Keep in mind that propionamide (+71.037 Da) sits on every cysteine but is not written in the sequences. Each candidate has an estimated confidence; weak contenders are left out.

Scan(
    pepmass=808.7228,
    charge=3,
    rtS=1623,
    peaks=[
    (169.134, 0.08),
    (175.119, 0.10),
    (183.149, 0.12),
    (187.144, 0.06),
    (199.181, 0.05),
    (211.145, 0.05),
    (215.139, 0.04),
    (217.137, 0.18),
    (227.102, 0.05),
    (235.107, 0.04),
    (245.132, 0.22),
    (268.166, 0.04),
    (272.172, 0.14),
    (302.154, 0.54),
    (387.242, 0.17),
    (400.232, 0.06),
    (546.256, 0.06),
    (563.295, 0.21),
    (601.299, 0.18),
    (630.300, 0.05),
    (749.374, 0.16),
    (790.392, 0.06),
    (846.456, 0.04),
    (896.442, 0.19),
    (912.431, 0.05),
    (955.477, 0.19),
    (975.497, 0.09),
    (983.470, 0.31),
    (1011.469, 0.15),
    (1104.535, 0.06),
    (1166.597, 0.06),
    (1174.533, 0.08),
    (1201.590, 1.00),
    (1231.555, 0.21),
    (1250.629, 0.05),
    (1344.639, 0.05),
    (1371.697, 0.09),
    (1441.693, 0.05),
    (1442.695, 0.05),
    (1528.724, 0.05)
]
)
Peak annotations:
y(1): 175.119
y(2): 272.172
y(3): 400.232
y(4): 563.295
y(5): 749.374
y(6): 896.442
y(7): 1011.469
y(8): 1174.533
y(9): 1231.555
y(10): 1344.639
y(11): 1441.693
b(5): 630.300
b(9): 912.431
b(10): 983.470
b(13): 1250.629
b(15): 1528.724
a(10): 955.477
int. PLG: 268.166
int. PLGYD: 546.256
y(11) 13C: 1442.695
Peptide candidates:
1. GTWERPGGAAPLGYDFWYQPR (confidence 99%)
Mods: none; Monoisotopic mass: 2423.1447 Da; Error: +0.8 ppm; Share of listed intensity explained: 41%; Bonds covered: 13 of 20; Protein's organism: Homo sapiens; Neutral mass: 2423.147 Da; Order not fixed by the main ion series: G1-R5, P6-A9
Another precursor seems to contribute: IMGIPEEEQMGLLR (2+), giving b(2) 245.132, b(3) 302.154, y(7) 846.456, y(8) 975.497, y(9) 1104.535, y(10) 1201.590, y(12) 1371.697

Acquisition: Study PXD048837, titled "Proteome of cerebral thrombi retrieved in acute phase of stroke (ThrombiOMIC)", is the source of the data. Organism(s): Homo sapiens. Conditions of this sample: material: cerebral thrombus; clinical group: acute ischemic stroke with large vessel occlusion; treatment: mechanical thrombectomy; extract: gel portion 130-40 kDa, in-gel tryptic digest. Cleaved with trypsin. The mass spectrometer used was Q Exactive, with HCD as the fragmentation method.